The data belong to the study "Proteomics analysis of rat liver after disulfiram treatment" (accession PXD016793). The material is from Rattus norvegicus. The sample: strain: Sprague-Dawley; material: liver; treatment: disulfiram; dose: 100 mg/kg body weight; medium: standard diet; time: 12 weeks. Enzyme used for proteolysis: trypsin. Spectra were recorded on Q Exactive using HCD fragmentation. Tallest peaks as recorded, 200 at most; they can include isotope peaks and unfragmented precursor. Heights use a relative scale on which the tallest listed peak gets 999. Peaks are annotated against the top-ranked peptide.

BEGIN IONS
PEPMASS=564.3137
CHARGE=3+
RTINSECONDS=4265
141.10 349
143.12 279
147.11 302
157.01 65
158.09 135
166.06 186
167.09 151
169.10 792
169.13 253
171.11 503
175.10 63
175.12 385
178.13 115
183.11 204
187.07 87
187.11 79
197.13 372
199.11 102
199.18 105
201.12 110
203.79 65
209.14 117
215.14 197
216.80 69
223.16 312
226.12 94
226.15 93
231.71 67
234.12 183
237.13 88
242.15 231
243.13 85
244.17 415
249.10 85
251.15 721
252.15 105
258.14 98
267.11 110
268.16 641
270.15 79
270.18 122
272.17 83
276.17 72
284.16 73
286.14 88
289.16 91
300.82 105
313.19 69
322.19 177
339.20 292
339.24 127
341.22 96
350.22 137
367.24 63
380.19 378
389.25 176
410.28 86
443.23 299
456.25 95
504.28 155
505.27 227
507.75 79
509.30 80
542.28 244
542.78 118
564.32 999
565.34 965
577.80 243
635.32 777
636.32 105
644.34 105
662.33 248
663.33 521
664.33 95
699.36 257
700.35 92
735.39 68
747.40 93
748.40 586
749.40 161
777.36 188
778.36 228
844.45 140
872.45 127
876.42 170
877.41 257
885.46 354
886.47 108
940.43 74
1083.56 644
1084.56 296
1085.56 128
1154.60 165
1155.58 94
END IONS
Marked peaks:
| m/z | ion |
|---|---|
| 175.12 | y1 |
| 505.27 | y5 |
| 699.36 | y6 |
| 885.46 | y8 |
| 443.23 | y8++ |
| 1083.56 | y10 |
| 542.28 | y10++ |
| 1154.60 | y11 |
| 577.80 | y11++ |
| 197.13 | b2 |
| 268.16 | b3 |
| 367.24 | b4 |
| 158.09 | y1-NH3 |
| 169.13 | a2 |
| 564.32 | p+++ |
| 242.15 | AVA internal |
| 270.15 | APT internal |
| 270.18 | VAV internal |
| 286.14 | PTS internal |
| 339.20 | PAVA internal |
| 341.22 | AVAV internal |
| 542.78 | y10++ iso1 |
| 886.47 | y8 iso1 |
| 1084.56 | y10 iso1 |
| 1085.56 | y10 iso2 |
Putative IDs:
1. VPAVAVAPTSVH(cam)SSVGR	75%
2. something unlisted	25%